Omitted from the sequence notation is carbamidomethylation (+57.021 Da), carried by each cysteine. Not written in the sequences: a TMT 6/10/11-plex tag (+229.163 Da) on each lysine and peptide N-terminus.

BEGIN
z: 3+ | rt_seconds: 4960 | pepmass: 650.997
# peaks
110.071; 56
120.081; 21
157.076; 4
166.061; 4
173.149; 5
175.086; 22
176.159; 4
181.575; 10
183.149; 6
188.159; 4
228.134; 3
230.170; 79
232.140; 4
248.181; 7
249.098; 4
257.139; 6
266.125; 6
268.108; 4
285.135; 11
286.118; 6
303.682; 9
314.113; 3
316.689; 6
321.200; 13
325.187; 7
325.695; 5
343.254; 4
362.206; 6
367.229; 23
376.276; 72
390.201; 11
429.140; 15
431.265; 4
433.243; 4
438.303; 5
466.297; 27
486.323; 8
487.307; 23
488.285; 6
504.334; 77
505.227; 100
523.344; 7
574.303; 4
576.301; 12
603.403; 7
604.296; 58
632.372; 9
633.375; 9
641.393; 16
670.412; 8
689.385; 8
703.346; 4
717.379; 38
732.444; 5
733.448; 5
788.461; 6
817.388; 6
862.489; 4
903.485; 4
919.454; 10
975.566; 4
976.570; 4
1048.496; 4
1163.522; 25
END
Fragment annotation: [(376.276, "y1 +K"), (504.334, "y2 +Q"), (641.393, "y3 +H"), (321.200, "y3(2+)"), (788.461, "y4 +F"), (903.485, "y5 +D"), (390.201, "b1 +C"), (505.227, "b2 +D"), (604.296, "b3 +V"), (717.379, "b4 +L"), (919.454, "b5 +W(+15.99)"), (1048.496, "b6 +E"), (1163.522, "b7 +D"), (486.323, "y2-18"), (487.307, "y2-17"), (362.206, "a1"), (576.301, "a3"), (689.385, "a4"), (257.139, "internal FH-28"), (266.125, "internal HQ"), (285.135, "internal FH"), (110.071, "imm. H"), (120.081, "imm. F"), (230.170, "cleaved tag")]
First choice: CDVLW(+15.99)EDFHQK - fairly confident
Calculated mass: 1949.9711 Da | Bonds covered: 10 of 10 | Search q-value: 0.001

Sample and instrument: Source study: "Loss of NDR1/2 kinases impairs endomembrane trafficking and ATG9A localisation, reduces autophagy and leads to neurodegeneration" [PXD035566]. Derived from Mus musculus. Sample details: strain: C57BL/6J background; material: hippocampus; time: postnatal day 20; extract: total proteome (phospho-enrichment flow-through), high-pH reversed-phase fraction; tmt mix: 5 control and 5 Ndr1/2 double knockout hippocampi; fraction: high-pH fraction 4. Protein digestion was performed with trypsin. Which instrument and fragmentation? Orbitrap Eclipse and HCD.